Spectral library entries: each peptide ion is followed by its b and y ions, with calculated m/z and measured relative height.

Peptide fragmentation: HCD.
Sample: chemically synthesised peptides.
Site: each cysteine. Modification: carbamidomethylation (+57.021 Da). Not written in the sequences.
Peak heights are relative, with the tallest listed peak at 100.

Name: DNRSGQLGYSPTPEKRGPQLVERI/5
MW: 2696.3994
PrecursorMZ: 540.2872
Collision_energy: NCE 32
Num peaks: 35
132.10 7 y1
193.59 1 b3(2+)
230.08 4 b2
265.62 7 b5(2+)
288.20 5 y2
329.65 13 b6(2+)
386.18 11 b3
399.25 1 y10(3+)
414.70 3 b8(2+)
417.25 2 y3
427.76 1 y7(2+)
473.21 5 b4
474.61 43 y12(3+)
508.29 13 y13(3+)
516.31 3 y4
530.23 26 b5
534.32 3 y9(2+)
540.65 65 y14(3+)
569.66 89 y15(3+)
598.37 20 y10(2+)
624.01 18 y16(3+)
629.40 2 y5
643.02 88 y17(3+)
658.29 75 b6
662.89 7 y11(2+)
680.71 20 y18(3+)
711.41 100 y12(2+)
761.94 17 y13(2+)
771.37 4 b7
810.47 73 y14(2+)
828.40 5 b8
853.98 23 y15(2+)
911.53 2 y8
935.51 2 y16(2+)
964.02 4 y17(2+)

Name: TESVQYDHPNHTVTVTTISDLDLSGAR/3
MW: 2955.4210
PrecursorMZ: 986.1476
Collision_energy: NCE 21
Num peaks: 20
175.12 15 y1
503.29 14 y5
545.26 12 b5
705.31 22 b12(2+)
731.40 12 y7
754.84 42 b13(2+)
805.37 30 b14(2+)
854.90 85 b15(2+)
905.42 53 b16(2+)
933.46 100 y9
955.95 40 b17(2+)
999.02 13 y19(2+)
1012.49 50 b18(2+)
1046.55 41 y10
1056.01 29 b19(2+)
1113.52 28 b20(2+)
1206.59 13 y22(2+)
1227.57 14 b22(2+)
1248.64 48 y12
1448.76 16 y14

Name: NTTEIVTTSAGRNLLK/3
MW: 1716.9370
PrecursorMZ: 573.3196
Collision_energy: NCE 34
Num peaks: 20
147.11 100 y1
187.14 9 y3(2+)
216.10 27 b2
244.17 12 y4(2+)
260.20 15 y2
480.29 13 y9(2+)
530.81 35 y10(2+)
580.34 47 y11(2+)
636.89 39 y12(2+)
673.34 15 b13(2+)
700.45 8 y6
701.41 31 y13(2+)
751.93 42 y14(2+)
759.39 8 b7
786.42 6 b15(2+)
858.52 27 y8
959.56 22 y9
1060.61 48 y10
1159.68 19 y11
1272.76 7 y12

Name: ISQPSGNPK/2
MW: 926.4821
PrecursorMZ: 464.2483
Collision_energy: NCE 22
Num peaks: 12
201.12 11 b2
244.17 7 y2
300.16 2 y6(2+)
329.18 9 b3
364.19 16 y7(2+)
407.71 6 y8(2+)
415.23 2 y4
502.26 3 y5
599.31 100 y6
684.33 1 b7
727.37 9 y7
814.41 16 y8

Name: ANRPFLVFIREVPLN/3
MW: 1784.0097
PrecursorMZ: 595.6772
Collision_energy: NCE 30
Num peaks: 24
133.06 62 y1
186.09 1 b2
246.14 4 y2
342.19 6 b3
343.20 27 y3
350.20 5 b6(2+)
399.73 5 b7(2+)
442.27 1 y4
473.27 1 b8(2+)
586.31 4 b5
607.86 4 b10(2+)
672.38 45 b11(2+)
673.90 2 y11(2+)
699.39 12 b6
721.92 82 b12(2+)
722.42 69 y12(2+)
727.41 3 y6
770.44 8 b13(2+)
798.46 8 b7
800.47 1 y13(2+)
826.99 100 b14(2+)
840.49 3 y7
945.53 3 b8
987.56 6 y8

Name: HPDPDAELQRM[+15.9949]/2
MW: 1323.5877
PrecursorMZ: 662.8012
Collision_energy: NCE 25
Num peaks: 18
166.05 5 y1
235.12 88 b2
322.15 2 y2
350.15 36 b3
450.21 3 y3
488.23 26 y8(2+)
545.75 6 y9(2+)
563.30 7 y4
580.28 8 b10(2+)
594.27 100 y10(2+)
692.34 3 y5
762.31 4 b7
763.38 17 y6
878.40 4 y7
975.46 94 y8
1003.45 1 b9
1090.48 60 y9
1187.54 30 y10

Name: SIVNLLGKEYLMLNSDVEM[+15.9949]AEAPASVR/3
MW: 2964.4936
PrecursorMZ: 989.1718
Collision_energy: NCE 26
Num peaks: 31
175.12 13 y1
201.12 13 b2
274.19 6 y2
300.19 4 b3
361.22 11 y3
414.23 6 b4
432.26 2 y4
474.23 5 y9(2+)
527.32 14 b5
529.31 100 y5
538.76 2 y10(2+)
559.32 2 b10(2+)
600.35 55 y6
615.86 6 b11(2+)
640.40 9 b6
681.38 3 b12(2+)
729.39 41 y7
800.43 34 y8
895.97 4 b16(2+)
947.46 14 y9
954.56 5 b9
1010.03 3 b18(2+)
1076.50 23 y10
1117.63 10 b10
1163.56 5 y21(2+)
1175.57 8 y11
1230.71 14 b11
1267.63 6 b23(2+)
1290.60 5 y12
1361.75 9 b12
1474.83 6 b13

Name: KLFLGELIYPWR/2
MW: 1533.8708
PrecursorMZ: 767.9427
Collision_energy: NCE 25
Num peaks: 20
175.12 8 y1
242.19 26 b2
389.25 26 b3
458.25 63 y3
502.34 47 b4
559.36 11 b5
621.31 81 y4
647.35 9 y10(2+)
688.40 24 b6
734.40 43 y5
801.49 25 b7
847.48 35 y6
914.57 52 b8
976.53 23 y7
1033.55 100 y8
1077.63 37 b9
1146.63 46 y9
1293.70 79 y10
1360.77 6 b11
1406.78 29 y11